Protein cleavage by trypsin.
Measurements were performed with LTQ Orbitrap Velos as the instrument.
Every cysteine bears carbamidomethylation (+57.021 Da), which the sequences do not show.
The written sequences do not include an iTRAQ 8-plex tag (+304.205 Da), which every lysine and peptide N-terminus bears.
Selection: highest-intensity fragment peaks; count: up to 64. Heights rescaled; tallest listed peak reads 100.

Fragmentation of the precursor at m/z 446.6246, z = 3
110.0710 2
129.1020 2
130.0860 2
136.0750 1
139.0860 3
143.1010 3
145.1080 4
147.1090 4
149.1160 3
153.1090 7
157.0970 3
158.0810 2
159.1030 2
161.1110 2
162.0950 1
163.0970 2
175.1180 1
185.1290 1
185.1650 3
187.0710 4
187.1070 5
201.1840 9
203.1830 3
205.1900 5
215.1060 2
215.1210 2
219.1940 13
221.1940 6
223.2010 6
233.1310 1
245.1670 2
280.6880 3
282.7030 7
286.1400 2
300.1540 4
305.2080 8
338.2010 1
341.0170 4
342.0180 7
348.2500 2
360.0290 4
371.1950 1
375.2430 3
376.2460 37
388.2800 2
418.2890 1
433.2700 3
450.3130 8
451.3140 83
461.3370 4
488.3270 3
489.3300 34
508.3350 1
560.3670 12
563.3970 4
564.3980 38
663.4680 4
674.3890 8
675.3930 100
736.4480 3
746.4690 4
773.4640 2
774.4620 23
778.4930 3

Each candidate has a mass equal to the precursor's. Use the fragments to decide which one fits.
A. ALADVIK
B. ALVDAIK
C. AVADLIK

(A)
A count of matched b and y ions gives 10 for A, 6 for B and 5 for C.

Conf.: firm
Fragment assignments:
mz,ion
185.1290,int. LA
187.0710,int. AD
282.7030,y2++
286.1400,int. ADV
300.1540,int. LAD
305.2080,cleaved tag
348.2500,a1
376.2460,b1
451.3140,y1
461.3370,a2
489.3300,b2
560.3670,b3
564.3980,y2
663.4680,y3
675.3930,b4
746.4690,a5
774.4620,b5
778.4930,y4